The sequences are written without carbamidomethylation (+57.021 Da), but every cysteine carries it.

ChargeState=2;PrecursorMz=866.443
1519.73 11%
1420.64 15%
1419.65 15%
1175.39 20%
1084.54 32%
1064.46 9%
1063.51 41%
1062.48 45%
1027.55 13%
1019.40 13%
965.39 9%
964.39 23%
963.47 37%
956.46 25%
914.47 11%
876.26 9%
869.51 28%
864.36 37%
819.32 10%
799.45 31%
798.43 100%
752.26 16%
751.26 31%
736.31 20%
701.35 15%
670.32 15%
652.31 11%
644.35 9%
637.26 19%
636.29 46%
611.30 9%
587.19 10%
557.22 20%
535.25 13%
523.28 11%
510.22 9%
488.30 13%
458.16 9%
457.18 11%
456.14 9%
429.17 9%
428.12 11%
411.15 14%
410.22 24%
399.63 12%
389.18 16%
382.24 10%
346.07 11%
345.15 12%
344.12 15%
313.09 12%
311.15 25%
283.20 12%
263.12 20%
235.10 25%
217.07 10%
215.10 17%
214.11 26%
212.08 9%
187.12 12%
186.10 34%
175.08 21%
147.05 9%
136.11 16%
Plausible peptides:
1. NVVDEIVVLDTGSTDR	near certain
Elemental formula: C72H122N20O29; Theoretical neutral mass: 1730.8687 Da; Backbone bonds with an ion: 11 of 15; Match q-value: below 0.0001; Protein: Glycosyl transferase, family 2 (Tery_3371, Q10Z51); Position in protein: 25-40; Neutral mass: 1730.871 Da
What each peak is: 175.08 -> y1, 186.10 -> a2, 214.11 -> b2, 313.09 -> b3, 410.22 -> b4-18, 428.12 -> b4, 535.25 -> y5, 557.22 -> b5, 636.29 -> y6, 637.26 -> y6 13C, 652.31 -> b6-18, 670.32 -> b6, 751.26 -> y7, 864.36 -> y8, 963.47 -> y9, 964.39 -> y9 13C, 1062.48 -> y10, 1419.65 -> y13, 1420.64 -> y13 13C

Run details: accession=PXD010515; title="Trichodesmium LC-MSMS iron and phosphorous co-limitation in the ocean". The origin of the sample is Trichodesmium erythraeum IMS101. Conditions of this sample: strain: IMS101. Protease used: trypsin. The instrument used was Orbitrap Fusion. Expect fragment mass errors of up to 0.5 m/z.